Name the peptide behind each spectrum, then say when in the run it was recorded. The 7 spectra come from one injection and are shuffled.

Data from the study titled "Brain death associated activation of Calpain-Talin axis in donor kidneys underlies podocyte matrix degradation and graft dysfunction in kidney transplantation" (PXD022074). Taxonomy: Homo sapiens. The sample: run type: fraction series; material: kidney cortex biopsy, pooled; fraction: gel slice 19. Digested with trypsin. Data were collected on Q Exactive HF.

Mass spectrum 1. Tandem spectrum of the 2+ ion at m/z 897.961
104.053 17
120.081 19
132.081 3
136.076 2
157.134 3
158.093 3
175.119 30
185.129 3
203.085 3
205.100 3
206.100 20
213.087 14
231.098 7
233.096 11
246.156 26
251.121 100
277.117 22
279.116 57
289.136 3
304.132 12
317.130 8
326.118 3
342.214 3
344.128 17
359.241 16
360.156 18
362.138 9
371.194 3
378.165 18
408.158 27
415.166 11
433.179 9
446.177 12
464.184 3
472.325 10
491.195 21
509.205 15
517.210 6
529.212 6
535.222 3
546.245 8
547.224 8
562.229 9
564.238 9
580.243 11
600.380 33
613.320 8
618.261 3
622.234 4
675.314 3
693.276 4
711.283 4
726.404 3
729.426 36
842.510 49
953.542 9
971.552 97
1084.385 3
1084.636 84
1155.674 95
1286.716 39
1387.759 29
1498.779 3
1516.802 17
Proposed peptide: MFETMAIEIEQLLAR, 99%
Fragment ions:
- y1, 175.12
- y2, 246.16
- y3, 359.24
- y4, 472.33
- y5, 600.38
- y6, 729.43
- y7, 842.51
- y8, 971.55
- y9, 1084.64
- y10, 1155.67
- y11, 1286.72
- y12, 1387.76
- y13, 1516.80
- b2, 279.12
- b3, 408.16
- b4, 509.21
- b6, 711.28
- y1-NH3, 158.09
- y3-NH3, 342.21
- y8-H2O, 953.54
- b4-H2O, 491.20
- b5-H2O, 622.23
- b6-H2O, 693.28
- a2, 251.12
- internal-AI-CO, 157.13
- internal-AI, 185.13
- internal-MA, 203.09
- internal-TM-CO, 205.10
- internal-ET-H2O, 213.09
- internal-ET, 231.10
- internal-TM, 233.10
- internal-FE, 277.12
- internal-TMA, 304.13
- internal-ETM-H2O, 344.13
- internal-FET-H2O, 360.16
- internal-ETM, 362.14
- internal-IEQ, 371.19
- internal-FET, 378.17
- internal-ETMA, 433.18
- imm M, 104.05
- imm F, 120.08
Recorded at 78.9 min

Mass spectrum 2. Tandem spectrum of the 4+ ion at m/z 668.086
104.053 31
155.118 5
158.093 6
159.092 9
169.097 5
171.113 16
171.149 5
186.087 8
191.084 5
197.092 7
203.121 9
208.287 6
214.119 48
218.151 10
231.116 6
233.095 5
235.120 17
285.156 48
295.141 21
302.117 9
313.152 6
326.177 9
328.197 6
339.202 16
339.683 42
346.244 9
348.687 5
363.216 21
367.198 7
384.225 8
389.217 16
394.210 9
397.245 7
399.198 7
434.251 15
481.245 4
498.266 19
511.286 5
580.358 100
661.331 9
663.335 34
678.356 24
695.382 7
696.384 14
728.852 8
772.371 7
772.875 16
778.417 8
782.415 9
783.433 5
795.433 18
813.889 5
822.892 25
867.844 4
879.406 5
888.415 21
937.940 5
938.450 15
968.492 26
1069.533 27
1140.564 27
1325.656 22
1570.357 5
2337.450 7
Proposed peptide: VNAVNPTVVMTSMGQATWSDPHKAK, 99%
Fragment ions:
- y2, 218.15
- y3, 346.24
- y5, 580.36
- y6, 695.38
- y7, 782.42
- y8, 968.49
- y9, 1069.53
- y10, 1140.56
- y12, 1325.66
- y12²⁺, 663.34
- y13²⁺, 728.85
- y14²⁺, 772.37
- y15²⁺, 822.89
- y16²⁺, 888.42
- y17²⁺, 937.94
- b2, 214.12
- b3, 285.16
- b4, 384.23
- b5, 498.27
- b8, 795.43
- y6-NH3²⁺, 339.68
- y15-H2O²⁺, 813.89
- y16-H2O²⁺, 879.41
- b2-NH3, 197.09
- b4-NH3, 367.20
- b5-NH3, 481.25
- b7-H2O, 678.36
- b8-NH3, 778.42
- internal-NA-CO, 158.09
- internal-AV, 171.11
- internal-NA, 186.09
- internal-VM-CO, 203.12
- internal-VM, 231.12
- internal-MT, 233.10
- internal-PH, 235.12
- internal-NPT-H2O, 295.14
- internal-NPT, 313.15
- internal-PHK, 363.22
- internal-PTVV, 397.25
- internal-NAVN, 399.20
- internal-PHKA, 434.25
- imm M, 104.05
- imm W, 159.09
Recorded at 51.6 min

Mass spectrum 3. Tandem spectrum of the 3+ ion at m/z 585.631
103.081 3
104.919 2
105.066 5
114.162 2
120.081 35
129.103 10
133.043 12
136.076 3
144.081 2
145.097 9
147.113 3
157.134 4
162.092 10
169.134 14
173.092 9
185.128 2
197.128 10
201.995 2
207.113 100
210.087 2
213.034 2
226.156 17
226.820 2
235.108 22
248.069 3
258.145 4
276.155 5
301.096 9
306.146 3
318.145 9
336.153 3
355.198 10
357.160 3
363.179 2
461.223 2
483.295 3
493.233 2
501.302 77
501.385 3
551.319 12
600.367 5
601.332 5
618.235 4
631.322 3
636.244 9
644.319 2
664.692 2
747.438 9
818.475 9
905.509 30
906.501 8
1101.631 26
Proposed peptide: SFTASC[Carbamidomethyl]PVSAFVPKEK, 99%
Fragment ions:
- y1, 147.11
- y2, 276.16
- y4, 501.30
- y5, 600.37
- y6, 747.44
- y7, 818.48
- y8, 905.51
- y10, 1101.63
- y10²⁺, 551.32
- b2, 235.11
- b3, 336.15
- y1-H2O, 129.10
- y2-H2O, 258.15
- y4-H2O, 483.30
- b3-H2O, 318.15
- b6-H2O, 636.24
- a2, 207.11
- internal-TA-CO, 145.10
- internal-PV-CO, 169.13
- internal-TA, 173.09
- internal-PV, 197.13
- internal-PK, 226.16
- internal-SC[Carbamidomethyl], 248.07
- internal-SAF, 306.15
- internal-PKE, 355.20
- internal-C[Carbamidomethyl]PV, 357.16
- internal-PVSAFV, 601.33
- imm F, 120.08
- imm C(cam), 133.04
Recorded at 46.4 min

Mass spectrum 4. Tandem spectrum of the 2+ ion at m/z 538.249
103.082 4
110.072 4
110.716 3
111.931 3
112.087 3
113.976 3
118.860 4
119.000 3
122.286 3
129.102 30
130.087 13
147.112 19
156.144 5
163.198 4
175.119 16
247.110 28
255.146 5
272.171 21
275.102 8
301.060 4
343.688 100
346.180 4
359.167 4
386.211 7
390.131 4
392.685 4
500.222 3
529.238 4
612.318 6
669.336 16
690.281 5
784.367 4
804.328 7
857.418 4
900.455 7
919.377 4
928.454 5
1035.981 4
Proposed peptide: [Gln->pyro-Glu]-QYDGSRNPR, 99%
Fragment ions:
- y1, 175.12
- y2, 272.17
- y3, 386.21
- y6²⁺, 343.69
- b2, 275.10
- b3, 390.13
- b6, 690.28
- b7, 804.33
- y2-NH3, 255.15
- y5-NH3, 612.32
- y6-NH3, 669.34
- y7-NH3, 784.37
- y7-NH3²⁺, 392.69
- a2, 247.11
- parent-H2O²⁺, 529.24
- imm R-NH3, 112.09
Recorded at 23.5 min

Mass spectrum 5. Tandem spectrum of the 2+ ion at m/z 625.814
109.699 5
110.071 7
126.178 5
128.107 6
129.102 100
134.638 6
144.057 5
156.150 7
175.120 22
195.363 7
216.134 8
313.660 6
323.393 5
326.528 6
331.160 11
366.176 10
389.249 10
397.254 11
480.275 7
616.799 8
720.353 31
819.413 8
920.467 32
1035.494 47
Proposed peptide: SKDTVSEDTIR, 99%
Fragment ions:
- y1, 175.12
- y3, 389.25
- y6, 720.35
- y7, 819.41
- y8, 920.47
- y9, 1035.49
- b2, 216.13
- b3, 331.16
Recorded at 25.1 min

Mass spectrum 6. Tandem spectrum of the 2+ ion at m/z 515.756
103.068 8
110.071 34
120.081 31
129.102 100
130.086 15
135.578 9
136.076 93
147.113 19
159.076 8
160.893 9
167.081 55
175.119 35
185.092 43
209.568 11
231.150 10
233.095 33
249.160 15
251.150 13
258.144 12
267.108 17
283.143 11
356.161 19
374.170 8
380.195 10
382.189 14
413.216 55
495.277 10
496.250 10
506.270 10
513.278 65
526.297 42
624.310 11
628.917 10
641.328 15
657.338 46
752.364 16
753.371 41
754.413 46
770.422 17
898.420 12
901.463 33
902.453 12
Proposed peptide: EMLMLHEK, 99%
Fragment ions:
- y1, 147.11
- y3, 413.22
- y4, 526.30
- y5, 657.34
- y6, 770.42
- y7, 901.46
- b3, 374.17
- y1-H2O, 129.10
- y1-NH3, 130.09
- y2-H2O, 258.14
- b3-H2O, 356.16
- a2, 233.10
- internal-LHE, 380.20
- internal-MLH, 382.19
- internal-LMLH, 495.28
- imm H, 110.07
Recorded at 34.7 min

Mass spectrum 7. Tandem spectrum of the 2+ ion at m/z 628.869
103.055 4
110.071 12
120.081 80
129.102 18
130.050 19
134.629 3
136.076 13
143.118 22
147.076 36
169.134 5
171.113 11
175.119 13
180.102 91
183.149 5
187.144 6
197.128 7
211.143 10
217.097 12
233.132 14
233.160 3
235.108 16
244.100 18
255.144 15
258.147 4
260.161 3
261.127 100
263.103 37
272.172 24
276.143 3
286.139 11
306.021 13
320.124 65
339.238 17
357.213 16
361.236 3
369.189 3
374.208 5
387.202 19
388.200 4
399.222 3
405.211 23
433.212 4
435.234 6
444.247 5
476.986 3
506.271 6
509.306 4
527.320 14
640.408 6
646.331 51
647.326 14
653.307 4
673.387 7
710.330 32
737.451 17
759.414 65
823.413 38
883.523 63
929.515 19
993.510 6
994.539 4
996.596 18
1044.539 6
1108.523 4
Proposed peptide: IM[Oxidation]IPLKTSPLQ, 99%
Fragment ions:
- y1, 147.08
- y2, 260.16
- y3, 357.21
- y4, 444.25
- y6, 673.39
- y8, 883.52
- b2, 261.13
- b3, 374.21
- y1-NH3, 130.05
- b2-CH4SO, 197.13
- a2, 233.13
- internal-TSP, 286.14
- internal-PLK, 339.24
- internal-TSPL, 399.22
- internal-PLKTS, 527.32
Further peaks fit a co-eluting peptide: FDGILGM[Oxidation]AYPR, 2+, precursor 628.31. Ions: y1 175.12, b2 263.10, y2 272.17, b3 320.12, y3 435.23, y4 506.27, y5 653.31, y6 710.33, y7 823.41
Recorded at 51.9 min